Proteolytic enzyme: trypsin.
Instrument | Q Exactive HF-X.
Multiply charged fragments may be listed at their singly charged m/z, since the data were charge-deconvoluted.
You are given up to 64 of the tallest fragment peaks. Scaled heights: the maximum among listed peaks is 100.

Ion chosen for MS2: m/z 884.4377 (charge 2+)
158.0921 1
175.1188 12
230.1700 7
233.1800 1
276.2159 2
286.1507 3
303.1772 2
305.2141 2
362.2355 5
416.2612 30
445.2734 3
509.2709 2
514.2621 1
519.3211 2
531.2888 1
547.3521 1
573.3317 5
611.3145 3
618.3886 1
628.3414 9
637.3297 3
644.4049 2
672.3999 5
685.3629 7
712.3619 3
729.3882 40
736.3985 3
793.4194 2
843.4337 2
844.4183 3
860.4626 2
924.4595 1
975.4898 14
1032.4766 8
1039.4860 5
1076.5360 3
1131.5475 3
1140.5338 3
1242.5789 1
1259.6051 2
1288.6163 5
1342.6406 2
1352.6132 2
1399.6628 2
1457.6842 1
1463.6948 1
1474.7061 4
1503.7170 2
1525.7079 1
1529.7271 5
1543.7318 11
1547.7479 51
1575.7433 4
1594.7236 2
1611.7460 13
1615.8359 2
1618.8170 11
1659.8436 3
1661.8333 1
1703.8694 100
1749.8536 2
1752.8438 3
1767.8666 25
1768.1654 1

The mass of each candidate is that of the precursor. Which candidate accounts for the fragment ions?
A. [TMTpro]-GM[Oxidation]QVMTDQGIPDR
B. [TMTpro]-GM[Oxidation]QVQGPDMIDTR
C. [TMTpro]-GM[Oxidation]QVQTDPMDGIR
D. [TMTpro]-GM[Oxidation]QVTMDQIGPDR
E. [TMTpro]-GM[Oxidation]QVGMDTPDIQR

E: [TMTpro]-GM[Oxidation]QVGMDTPDIQR. How many b and y ions match? 9 for A, 8 for B, 8 for C, 9 for D and 19 for E.

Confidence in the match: 0.99
What each peak is:
| m/z | ion |
|---|---|
| 158.0921 | y1-NH3+ |
| 175.1188 | y1+ |
| 286.1507 | y2-NH3+ |
| 303.1772 | y2+ |
| 305.2141 | whole tag |
| 362.2355 | b1+ |
| 416.2612 | y3+ |
| 445.2734 | b2-CH4SO+ |
| 509.2709 | b2+ |
| 514.2621 | y4-NH3+ |
| 531.2888 | y4+ |
| 573.3317 | b3-CH4SO+ |
| 611.3145 | y5-NH3+ |
| 628.3414 | y5+ |
| 637.3297 | b3+ |
| 672.3999 | b4-CH4SO+ |
| 712.3619 | y6-NH3+ |
| 729.3882 | y6+ |
| 736.3985 | b4+ |
| 793.4194 | b5+ |
| 844.4183 | y7+ |
| 860.4626 | b6-CH4SO+ |
| 924.4595 | b6+ |
| 975.4898 | b7-CH4SO+ |
| 1032.4766 | y9+ |
| 1039.4860 | b7+ |
| 1076.5360 | b8-CH4SO+ |
| 1131.5475 | y10+ |
| 1140.5338 | b8+ |
| 1242.5789 | y11-NH3+ |
| 1259.6051 | y11+ |
| 1288.6163 | b10-CH4SO+ |
| 1342.6406 | y12-CH4SO+ |
| 1352.6132 | b10+ |
| 1575.7433 | b12-H2O+ |
| 1767.8666 | prec+ |